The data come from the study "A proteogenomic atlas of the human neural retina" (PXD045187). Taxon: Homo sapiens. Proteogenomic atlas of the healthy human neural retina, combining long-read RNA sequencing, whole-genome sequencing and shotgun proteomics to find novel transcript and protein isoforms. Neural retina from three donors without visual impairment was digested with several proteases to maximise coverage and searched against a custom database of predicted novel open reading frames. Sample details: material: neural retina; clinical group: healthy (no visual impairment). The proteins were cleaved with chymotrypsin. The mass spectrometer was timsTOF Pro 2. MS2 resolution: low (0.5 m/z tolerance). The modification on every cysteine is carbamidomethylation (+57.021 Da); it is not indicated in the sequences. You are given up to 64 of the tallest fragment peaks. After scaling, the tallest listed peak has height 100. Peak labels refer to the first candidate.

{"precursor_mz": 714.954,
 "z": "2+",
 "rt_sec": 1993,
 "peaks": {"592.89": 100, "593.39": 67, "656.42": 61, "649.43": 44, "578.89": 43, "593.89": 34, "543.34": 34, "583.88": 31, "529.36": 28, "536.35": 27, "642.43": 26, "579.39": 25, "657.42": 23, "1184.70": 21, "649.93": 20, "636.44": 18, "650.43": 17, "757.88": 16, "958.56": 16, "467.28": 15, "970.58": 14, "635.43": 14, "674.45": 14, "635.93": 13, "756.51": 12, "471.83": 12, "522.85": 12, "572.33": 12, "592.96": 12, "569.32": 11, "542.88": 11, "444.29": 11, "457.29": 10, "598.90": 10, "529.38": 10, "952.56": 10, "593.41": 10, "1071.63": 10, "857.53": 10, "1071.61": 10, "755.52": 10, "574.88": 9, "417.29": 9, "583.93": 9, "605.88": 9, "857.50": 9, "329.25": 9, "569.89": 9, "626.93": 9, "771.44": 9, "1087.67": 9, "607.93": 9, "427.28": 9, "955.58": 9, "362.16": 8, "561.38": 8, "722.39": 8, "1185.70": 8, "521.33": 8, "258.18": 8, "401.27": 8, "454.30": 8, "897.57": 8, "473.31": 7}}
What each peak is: 607.93 = y11^2+, 543.34 = b5, 656.42 = b6 +I, 958.56 = b9 +KSS, 1071.63 = b10 +L, 1184.70 = b11 +I, 592.89 = b11^2+, 649.43 = b12^2+ +I, 755.52 = y7-H2O, 454.30 = b4-H2O, 756.51 = y7-NH3 or a7, 657.42 = b6 M+1, 1185.70 = b11 M+1
Best hit: TLKEAIKSSLIIL [almost certain]
Formula: C66H121N15O19 | Share of listed intensity explained: 32% | Bond coverage: 7 of 12 | Residues whose order the peaks leave open: T1-L2, K3-A5, K7-S9